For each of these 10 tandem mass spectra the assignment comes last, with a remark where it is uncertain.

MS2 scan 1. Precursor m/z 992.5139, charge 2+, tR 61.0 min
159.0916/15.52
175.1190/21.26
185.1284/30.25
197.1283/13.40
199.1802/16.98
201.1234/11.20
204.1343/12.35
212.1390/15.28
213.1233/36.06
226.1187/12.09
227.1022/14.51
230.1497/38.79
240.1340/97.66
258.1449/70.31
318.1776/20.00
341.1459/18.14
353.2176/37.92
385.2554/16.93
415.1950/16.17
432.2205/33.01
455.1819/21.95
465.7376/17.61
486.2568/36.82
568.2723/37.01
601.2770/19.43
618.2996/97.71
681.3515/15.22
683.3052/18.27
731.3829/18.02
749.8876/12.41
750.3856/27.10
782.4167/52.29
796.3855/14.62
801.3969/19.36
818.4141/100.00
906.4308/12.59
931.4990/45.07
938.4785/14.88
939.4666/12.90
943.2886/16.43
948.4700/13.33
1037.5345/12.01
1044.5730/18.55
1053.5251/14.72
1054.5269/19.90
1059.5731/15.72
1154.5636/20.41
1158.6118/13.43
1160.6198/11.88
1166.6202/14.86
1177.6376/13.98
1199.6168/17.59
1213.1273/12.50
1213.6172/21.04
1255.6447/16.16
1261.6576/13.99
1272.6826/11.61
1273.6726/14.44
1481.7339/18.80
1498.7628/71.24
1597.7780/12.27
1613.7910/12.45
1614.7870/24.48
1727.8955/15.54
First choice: (+57.02)-VTIDPENNLISIWNNGK (70%)
Marked peaks: Imm-W 159.0916, IS internal 201.1234, y2 204.1343, PE internal 227.1022, a2 230.1497, b2-H2O 240.1340, b2 258.1449, y3 318.1776, PEN internal 341.1459, b3-H2O 353.2176, y4-NH3 415.1950, y4 432.2205, b4 486.2568, PENNL internal 568.2723, y5-NH3 601.2770, y5 618.2996, y6 731.3829, y13++ 749.8876, y7-NH3 801.3969, y7 818.4141, y8 931.4990, y9 1044.5730, b9 1053.5251, y11-NH3 1255.6447, y11 1272.6826, y13-NH3 1481.7339, y13 1498.7628, y14 1613.7910

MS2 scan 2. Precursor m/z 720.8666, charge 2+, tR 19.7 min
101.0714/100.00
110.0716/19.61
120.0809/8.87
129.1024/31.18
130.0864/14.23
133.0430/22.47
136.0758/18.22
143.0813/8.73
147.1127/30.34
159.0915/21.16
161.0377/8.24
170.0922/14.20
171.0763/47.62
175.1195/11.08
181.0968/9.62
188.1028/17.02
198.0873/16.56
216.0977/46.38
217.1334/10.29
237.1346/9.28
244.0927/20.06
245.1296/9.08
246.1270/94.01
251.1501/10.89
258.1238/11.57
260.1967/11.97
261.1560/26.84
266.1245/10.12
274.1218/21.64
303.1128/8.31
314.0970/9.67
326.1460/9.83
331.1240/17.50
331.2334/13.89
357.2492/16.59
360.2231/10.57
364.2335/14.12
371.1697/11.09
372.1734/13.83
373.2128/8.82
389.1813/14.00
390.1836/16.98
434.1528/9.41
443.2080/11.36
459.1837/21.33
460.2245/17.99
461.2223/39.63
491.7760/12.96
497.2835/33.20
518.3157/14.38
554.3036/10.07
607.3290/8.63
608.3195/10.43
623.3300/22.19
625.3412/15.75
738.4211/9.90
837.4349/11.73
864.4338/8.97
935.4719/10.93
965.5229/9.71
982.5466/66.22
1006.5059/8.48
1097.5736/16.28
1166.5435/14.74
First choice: (+57.02)-ASQDPFLQHVNK (70%)
Marked peaks: a1 101.0714, Imm-H 110.0716, Imm-F 120.0809, y1-H2O 129.1024, y1-NH3 130.0864, y1 147.1127, a2 188.1028, b2-H2O 198.0873, b2 216.0977, PF-CO internal 217.1334, HV internal 237.1346, QD internal 244.0927, PF internal 245.1296, y2 261.1560, QH internal 266.1245, b3-H2O 326.1460, SQD internal 331.1240, y3 360.2231, b4 459.1837, y8++ 491.7760, y4 497.2835, y5-NH3 608.3195, PFLQH internal 623.3300, y5 625.3412, y6 738.4211, y8-NH3 965.5229, y8 982.5466, y9 1097.5736

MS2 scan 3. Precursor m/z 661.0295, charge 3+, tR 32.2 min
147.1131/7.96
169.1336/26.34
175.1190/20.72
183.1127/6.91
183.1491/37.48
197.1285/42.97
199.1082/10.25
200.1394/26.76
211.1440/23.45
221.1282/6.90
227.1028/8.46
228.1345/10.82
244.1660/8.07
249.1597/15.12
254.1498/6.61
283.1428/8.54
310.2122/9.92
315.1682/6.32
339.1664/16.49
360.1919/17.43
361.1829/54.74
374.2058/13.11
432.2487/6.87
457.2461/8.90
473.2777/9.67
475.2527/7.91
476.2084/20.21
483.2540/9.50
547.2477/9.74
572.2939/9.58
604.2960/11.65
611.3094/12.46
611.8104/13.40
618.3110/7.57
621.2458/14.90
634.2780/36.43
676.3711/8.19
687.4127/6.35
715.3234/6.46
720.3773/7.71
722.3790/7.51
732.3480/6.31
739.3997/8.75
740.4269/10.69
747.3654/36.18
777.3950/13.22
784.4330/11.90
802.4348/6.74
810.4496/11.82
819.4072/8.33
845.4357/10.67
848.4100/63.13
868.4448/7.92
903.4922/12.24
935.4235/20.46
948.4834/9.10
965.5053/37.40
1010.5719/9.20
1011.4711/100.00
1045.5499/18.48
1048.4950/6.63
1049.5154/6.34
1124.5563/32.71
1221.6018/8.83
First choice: (+57.02)-GISTKPVYIPEVELNHK (35%)
Marked peaks: y1 147.1131, a2 200.1394, b2 228.1345, b3 315.1682, y8++ 483.2540, y6-NH3 722.3790, y6 739.3997, b7 740.4269, y7 868.4448, b8 903.4922, y8-NH3 948.4834, y8 965.5053

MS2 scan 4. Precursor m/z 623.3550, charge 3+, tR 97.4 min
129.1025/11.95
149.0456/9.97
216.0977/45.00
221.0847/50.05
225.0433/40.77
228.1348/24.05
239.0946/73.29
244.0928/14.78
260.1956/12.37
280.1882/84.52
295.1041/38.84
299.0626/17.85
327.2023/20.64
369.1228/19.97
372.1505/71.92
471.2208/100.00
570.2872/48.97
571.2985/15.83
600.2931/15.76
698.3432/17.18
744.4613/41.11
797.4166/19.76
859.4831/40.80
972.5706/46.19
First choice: (+57.02)-DAQVVQVVLDGLSNILK (70%)
Marked peaks: y1-H2O 129.1025, a2 216.0977, QV internal 228.1348, b2 244.0928, y2 260.1956, QVV internal 327.2023, b3 372.1505, b4 471.2208, b5 570.2872, b6 698.3432, y7 744.4613, b7 797.4166, y8 859.4831, y9 972.5706

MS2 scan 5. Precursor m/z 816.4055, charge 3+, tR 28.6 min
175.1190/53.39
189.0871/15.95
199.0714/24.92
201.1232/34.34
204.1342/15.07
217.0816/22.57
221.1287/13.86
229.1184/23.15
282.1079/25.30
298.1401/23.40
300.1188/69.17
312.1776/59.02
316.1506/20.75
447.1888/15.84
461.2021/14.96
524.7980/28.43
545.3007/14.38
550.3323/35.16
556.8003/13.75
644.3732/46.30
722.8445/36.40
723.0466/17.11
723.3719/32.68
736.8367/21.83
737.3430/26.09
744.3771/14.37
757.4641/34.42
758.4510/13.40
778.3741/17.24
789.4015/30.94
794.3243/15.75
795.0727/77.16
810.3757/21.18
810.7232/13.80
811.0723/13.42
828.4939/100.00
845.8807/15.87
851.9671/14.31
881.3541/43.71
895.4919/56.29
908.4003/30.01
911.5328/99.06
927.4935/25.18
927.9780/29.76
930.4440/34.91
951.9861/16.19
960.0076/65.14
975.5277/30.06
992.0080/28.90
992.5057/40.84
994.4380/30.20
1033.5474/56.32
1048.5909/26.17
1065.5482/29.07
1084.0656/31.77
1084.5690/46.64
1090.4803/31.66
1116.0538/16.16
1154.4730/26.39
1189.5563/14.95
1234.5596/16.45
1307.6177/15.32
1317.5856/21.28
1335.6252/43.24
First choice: DTTFESARPTQTHM(+15.99)ALVQLER (99%)
Molecular formula: C103H167N31O36S; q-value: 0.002; From protein: NAD-dependent protein deacylase sirtuin-6 (SIRT6, Q8N6T7); Location: 83-103
Marked peaks: y1 175.1190, a2 189.0871, b2-H2O 199.0714, b2 217.0816, b3-H2O 300.1188, b4-H2O 447.1888, y9-CH4SO++ 524.7980, y4 545.3007, y9++ 556.8003, y5 644.3732, b13++ 736.8367, b13++ isotope 737.3430, y19+++ 744.3771, y6 757.4641, precursor-CH4SO+++ 795.0727, b14++ 810.3757, precursor-NH3+++ 810.7232, y7 828.4939, b15++ 845.8807, y16-CH4SO++ 895.4919, b8 908.4003, y8-CH4SO 911.5328, y16++ 927.4935, y17-CH4SO++ 960.0076, y8 975.5277, y17++ 992.0080, y17++ isotope 992.5057, y18-CH4SO++ 1033.5474, y9-CH4SO 1048.5909, y18++ 1065.5482, y19-CH4SO++ 1084.0656, y19-CH4SO++ isotope 1084.5690, y19++ 1116.0538, b11 1234.5596, a12 1307.6177, b12-H2O 1317.5856, b12 1335.6252

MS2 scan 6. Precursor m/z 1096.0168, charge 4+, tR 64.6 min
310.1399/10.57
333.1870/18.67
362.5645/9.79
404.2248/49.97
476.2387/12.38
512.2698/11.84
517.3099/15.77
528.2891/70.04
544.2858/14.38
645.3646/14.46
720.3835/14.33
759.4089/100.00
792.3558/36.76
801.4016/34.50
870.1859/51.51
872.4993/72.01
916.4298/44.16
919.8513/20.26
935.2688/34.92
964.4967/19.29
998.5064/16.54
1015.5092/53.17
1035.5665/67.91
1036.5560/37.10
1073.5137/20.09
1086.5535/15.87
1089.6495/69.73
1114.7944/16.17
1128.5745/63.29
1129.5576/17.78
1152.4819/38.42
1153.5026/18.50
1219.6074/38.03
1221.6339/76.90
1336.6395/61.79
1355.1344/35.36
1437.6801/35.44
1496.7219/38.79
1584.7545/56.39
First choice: ISPETLEQDGTVM(+15.99)LPDC(+57.02)HTEGQN(+0.98)ILFTDGEYINQIAASR selected as M+1 (35%) / ISPETLEQDGTVM(+15.99)LPDC(+57.02)HTEGQNILFTDGEYINQIAASR selected as M+2 (30%) / ISPETLEQ(+0.98)DGTVM(+15.99)LPDC(+57.02)HTEGQNILFTDGEYINQIAASR selected as M+1 (10%) / ISPETLEQDGTVM(+15.99)LPDC(+57.02)HTEGQ(+0.98)NILFTDGEYINQIAASR selected as M+1 (10%)
From protein: E3 ubiquitin-protein ligase MYCBP2 (MYCBP2, O75592); Location: 438-476
Marked peaks, taking the likeliest candidate: y3 333.1870, y4 404.2248, y5 517.3099, y6 645.3646, y7 759.4089, y8 872.4993, y9 1035.5665, y11 1221.6339, y12 1336.6395, y13 1437.6801, y14 1584.7545

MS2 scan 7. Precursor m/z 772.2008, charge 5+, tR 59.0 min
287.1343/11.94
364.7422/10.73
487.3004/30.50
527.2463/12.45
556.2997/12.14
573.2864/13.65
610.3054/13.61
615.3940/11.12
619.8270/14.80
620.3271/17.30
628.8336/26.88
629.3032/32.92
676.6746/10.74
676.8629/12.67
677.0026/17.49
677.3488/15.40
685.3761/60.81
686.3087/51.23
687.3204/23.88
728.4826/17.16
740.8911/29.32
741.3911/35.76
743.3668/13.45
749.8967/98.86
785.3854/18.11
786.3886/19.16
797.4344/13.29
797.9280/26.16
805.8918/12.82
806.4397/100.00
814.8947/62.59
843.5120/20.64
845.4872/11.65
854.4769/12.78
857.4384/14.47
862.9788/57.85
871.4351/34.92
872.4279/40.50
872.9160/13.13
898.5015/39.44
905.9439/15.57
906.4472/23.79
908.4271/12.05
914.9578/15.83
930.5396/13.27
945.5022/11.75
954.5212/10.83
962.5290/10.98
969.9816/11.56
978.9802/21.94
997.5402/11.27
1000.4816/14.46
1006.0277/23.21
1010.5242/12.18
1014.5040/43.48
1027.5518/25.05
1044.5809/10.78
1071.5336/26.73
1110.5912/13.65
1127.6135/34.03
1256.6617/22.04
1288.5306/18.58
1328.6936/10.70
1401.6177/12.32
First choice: IVKPNGEK(+58.01)PDEFESGISQALLELEMNSDLKAQLR (15%) / IVK(+58.01)PNGEKPDEFESGISQALLELEMNSDLKAQLR (15%)
Marked peaks, taking the likeliest candidate: y6++ 364.7422, y4 487.3004, y5 615.3940, b17+++ 629.3032, y6 728.4826, b14-H2O++ 805.8918, b14++ 814.8947, y7 843.5120, y8 930.5396, y9-NH3 1027.5518, y9 1044.5809

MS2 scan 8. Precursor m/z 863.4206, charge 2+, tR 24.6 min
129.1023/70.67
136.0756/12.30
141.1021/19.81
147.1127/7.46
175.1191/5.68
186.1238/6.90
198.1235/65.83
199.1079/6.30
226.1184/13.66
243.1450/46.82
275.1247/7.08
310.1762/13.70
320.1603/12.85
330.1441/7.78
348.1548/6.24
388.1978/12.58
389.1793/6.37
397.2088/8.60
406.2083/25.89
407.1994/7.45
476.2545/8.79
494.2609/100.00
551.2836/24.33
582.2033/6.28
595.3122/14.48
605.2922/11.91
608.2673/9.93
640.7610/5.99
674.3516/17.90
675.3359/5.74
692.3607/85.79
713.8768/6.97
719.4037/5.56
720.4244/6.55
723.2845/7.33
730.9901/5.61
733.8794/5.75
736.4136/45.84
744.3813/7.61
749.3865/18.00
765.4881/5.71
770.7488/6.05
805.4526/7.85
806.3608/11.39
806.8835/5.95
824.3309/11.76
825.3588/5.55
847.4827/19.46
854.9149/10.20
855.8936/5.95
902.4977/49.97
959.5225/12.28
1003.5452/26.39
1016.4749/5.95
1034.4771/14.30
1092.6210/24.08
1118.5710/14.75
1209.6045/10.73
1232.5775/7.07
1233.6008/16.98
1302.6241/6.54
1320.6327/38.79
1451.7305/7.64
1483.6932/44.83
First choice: (+57.02)-GKYSDDTPLPTPSYK (50%) / GK(+57.02)YSDDTPLPTPSYK (20%)
Marked peaks, taking the likeliest candidate: y1-H2O 129.1023, Imm-Y 136.0756, y1 147.1127, TP internal 199.1079, b2-NH3 226.1184, b2 243.1450, y2 310.1762, PSY-H2O internal 330.1441, PSY internal 348.1548, b3-H2O 388.1978, b3-NH3 389.1793, y3 397.2088, b3 406.2083, y4-H2O 476.2545, y4 494.2609, y5 595.3122, b5 608.2673, y6-H2O 674.3516, y6-NH3 675.3359, y6 692.3607, y7 805.4526, y8 902.4977, y9 1003.5452, b9-H2O 1016.4749, b9 1034.4771, y10 1118.5710, b11 1232.5775, y11 1233.6008, y12-H2O 1302.6241, y12 1320.6327, y13 1483.6932

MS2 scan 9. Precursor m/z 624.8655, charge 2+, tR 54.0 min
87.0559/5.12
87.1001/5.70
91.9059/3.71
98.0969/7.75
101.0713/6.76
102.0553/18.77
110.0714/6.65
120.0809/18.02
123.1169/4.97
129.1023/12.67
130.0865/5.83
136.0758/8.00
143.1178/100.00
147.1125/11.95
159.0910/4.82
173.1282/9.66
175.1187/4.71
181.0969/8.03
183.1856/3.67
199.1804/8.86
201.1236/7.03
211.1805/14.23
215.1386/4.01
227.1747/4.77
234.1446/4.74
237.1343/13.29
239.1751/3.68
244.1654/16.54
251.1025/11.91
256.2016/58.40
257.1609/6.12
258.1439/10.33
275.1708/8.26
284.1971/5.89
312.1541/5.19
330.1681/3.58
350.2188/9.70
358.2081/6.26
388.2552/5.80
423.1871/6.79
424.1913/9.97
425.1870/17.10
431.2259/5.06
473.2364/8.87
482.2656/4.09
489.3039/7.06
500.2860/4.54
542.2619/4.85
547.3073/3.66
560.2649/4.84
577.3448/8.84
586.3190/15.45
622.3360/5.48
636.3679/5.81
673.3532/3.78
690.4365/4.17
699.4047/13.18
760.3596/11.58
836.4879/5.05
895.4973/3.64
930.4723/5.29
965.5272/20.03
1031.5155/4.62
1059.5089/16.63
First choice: (+57.02)-LIESLFTIQK (70%)
Marked peaks: Imm-Q 101.0713, Imm-E 102.0553, Imm-F 120.0809, y1-H2O 129.1023, y1-NH3 130.0865, a1 143.1178, y1 147.1125, SL-CO internal 173.1282, SL internal 201.1236, TI internal 215.1386, a2 256.2016, y2-H2O 257.1609, y2-NH3 258.1439, y2 275.1708, b2 284.1971, IES-H2O internal 312.1541, IES internal 330.1681, y3 388.2552, b4-H2O 482.2656, y4 489.3039, y5 636.3679, y7 836.4879, y8 965.5272

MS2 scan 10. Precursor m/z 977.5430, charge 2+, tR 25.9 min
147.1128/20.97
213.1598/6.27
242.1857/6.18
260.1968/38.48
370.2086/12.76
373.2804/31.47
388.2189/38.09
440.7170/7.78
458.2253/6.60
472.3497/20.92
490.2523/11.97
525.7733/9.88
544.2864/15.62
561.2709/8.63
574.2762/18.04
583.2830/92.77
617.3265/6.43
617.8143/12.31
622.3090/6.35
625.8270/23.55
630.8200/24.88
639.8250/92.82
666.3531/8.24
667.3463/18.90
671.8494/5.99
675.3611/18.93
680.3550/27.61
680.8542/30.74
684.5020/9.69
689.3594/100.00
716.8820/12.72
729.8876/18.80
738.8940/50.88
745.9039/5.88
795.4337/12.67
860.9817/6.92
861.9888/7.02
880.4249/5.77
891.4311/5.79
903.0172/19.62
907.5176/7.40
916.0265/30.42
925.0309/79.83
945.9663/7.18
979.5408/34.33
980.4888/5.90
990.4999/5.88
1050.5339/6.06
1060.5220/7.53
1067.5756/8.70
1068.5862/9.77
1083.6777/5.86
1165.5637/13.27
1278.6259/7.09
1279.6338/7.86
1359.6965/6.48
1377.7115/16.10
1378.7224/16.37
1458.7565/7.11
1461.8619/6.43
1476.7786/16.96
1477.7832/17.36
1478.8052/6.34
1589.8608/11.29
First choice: KGTM(+57.02)TTGHNVADLVVILK (15%) / K(+57.02)GTMTTGHNVADLVVILK (10%) / (+57.02)-KGTMTTGHNVADLVVILK (5%) / KGTMTTGH(+57.02)NVADLVVILK (5%)
Marked peaks, taking the likeliest candidate: y1 147.1128, y2-H2O 242.1857, y2 260.1968, y3 373.2804, y4 472.3497, y6 684.5020, y10 1083.6777

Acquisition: The sample was sourced from Homo sapiens. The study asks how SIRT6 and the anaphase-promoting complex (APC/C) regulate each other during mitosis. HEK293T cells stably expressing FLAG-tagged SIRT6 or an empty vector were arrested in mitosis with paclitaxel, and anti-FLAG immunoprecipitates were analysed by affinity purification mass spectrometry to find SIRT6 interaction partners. Paclitaxel-arrested 293T cells lysed, anti-FLAG immunoprecipitation, SDS-PAGE, in-gel tryptic digestion; nano-LC C18 120 min gradient, Q Exactive HF-X DDA, ion trap CID MS/MS; Sequest HT/Proteome Discoverer and SAINT scoring. Experimental condition: strain: HEK293T; material: cells; treatment: paclitaxel (mitotic arrest); time: mitosis; medium: DMEM with 10% fetal bovine serum; extract: anti-FLAG immunoprecipitation, in-gel digest. The digestion used trypsin. For these spectra the fragmentation method was HCD.